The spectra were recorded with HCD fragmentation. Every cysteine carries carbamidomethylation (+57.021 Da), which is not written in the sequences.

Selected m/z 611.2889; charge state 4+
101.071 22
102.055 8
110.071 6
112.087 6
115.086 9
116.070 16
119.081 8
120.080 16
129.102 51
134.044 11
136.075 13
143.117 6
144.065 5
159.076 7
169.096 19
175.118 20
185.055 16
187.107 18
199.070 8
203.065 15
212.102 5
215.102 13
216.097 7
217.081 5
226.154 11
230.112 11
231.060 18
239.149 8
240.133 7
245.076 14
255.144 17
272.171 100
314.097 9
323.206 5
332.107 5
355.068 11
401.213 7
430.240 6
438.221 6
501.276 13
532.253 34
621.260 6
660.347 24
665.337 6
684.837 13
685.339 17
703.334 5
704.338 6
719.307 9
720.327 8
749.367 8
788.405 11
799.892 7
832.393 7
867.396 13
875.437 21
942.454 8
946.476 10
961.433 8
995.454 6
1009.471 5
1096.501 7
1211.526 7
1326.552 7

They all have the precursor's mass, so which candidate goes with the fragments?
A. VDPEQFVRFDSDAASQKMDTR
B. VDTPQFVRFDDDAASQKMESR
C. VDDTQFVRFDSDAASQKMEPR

VDDTQFVRFDSDAASQKMEPR, option C.

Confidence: 99%
Matched peaks:
immonium Q 101.071
immonium E 102.055
immonium R-NH3 112.087
immonium F 120.080
y1 175.118
a2 187.107
int(AAS-H2O) 212.102
b2 215.102
int(AAS) 230.112
y2-NH3 255.144
y2 272.171
int(DDT-H2O) 314.097
int(DDT) 332.107
y3 401.213
y7 2+ 438.221
y4 532.253
y5 660.347
y6 788.405
y7 875.437
y16 2+ 942.454
y8 946.476